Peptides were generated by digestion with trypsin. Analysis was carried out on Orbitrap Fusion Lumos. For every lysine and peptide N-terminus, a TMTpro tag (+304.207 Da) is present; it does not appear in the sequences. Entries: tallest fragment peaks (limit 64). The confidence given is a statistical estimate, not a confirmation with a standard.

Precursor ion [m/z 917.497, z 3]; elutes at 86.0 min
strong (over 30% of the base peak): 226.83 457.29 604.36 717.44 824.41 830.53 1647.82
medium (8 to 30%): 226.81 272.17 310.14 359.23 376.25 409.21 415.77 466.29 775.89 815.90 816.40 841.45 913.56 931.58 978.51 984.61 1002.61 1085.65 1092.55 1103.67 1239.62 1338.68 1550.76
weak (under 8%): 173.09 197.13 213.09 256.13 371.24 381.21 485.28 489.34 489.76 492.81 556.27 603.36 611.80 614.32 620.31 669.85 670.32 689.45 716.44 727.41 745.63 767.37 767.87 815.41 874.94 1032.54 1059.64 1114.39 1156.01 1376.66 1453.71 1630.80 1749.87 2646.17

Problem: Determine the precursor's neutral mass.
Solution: 2749.469 Da, where the mass equals 3 times (m/z − 1.00728).

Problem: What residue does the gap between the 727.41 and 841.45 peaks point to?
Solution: The residue mass of asparagine (N) is 114.04, which matches the gap of 114.04.

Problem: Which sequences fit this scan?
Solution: ALDILTATPPDVFNHNLENVPR, probability 0.99

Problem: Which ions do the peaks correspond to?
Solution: 173.09 internal-TA, 197.13 internal-VP, 213.09 internal-PD, 272.17 y2, 310.14 internal-PPD, 371.24 y3, 376.25 b1, 409.21 internal-PPDV, 485.28 y4, 489.34 b2, 489.76 y8²⁺, 556.27 internal-PPDVF, 604.36 b3, 611.80 y10-NH3²⁺, 614.32 y5, 620.31 y10²⁺, 669.85 y11²⁺, 689.45 a4, 717.44 b4, 727.41 y6, 767.37 y13-NH3²⁺, 767.87 y13-NH3²⁺ M+1, 775.89 y13²⁺, 815.41 y14-H2O²⁺, 815.90 y14-NH3²⁺, 816.40 y14-NH3²⁺ M+1, 824.41 y14²⁺, 830.53 b5, 841.45 y7, 874.94 y15²⁺, 913.56 b6-H2O, 931.58 b6, 978.51 y8, 984.61 b7-H2O, 1002.61 b7, 1085.65 b8-H2O, 1092.55 y9, 1103.67 b8, 1239.62 y10, 1338.68 y11, 1453.71 y12, 1550.76 y13, 1630.80 y14-NH3, 1647.82 y14

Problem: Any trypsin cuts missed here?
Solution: Count: 0.